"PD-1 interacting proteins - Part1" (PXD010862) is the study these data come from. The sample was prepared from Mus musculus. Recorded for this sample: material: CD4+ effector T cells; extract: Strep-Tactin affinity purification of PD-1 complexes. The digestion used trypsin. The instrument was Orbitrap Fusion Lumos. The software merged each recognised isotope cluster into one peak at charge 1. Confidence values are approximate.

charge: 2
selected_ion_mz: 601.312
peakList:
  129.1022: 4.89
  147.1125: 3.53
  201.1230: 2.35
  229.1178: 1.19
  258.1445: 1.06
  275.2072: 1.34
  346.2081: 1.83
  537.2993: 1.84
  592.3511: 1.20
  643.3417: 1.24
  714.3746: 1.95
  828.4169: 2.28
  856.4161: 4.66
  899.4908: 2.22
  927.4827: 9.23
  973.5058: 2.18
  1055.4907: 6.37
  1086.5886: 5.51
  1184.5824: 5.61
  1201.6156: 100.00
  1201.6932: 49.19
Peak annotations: 147.1125 [y1] | 346.2081 [y3] | 643.3417 [y6] | 973.5058 [y9] | 1086.5886 [y10] | 229.1178 [b2] | 856.4161 [b8] | 129.1022 [y1-H2O] | 258.1445 [y2-NH3] | 201.1230 [a2] | 828.4169 [a8] | 1201.6156 [p]
Candidates:
  DLSSRPAEAQK	90%
Calculated mass: 1200.6099 Da | Intensity explained: 62% | Cleavages seen: 5 of 10 | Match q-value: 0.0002 | Residues whose order the peaks leave open: S3-R5, P6-E8, A9-Q10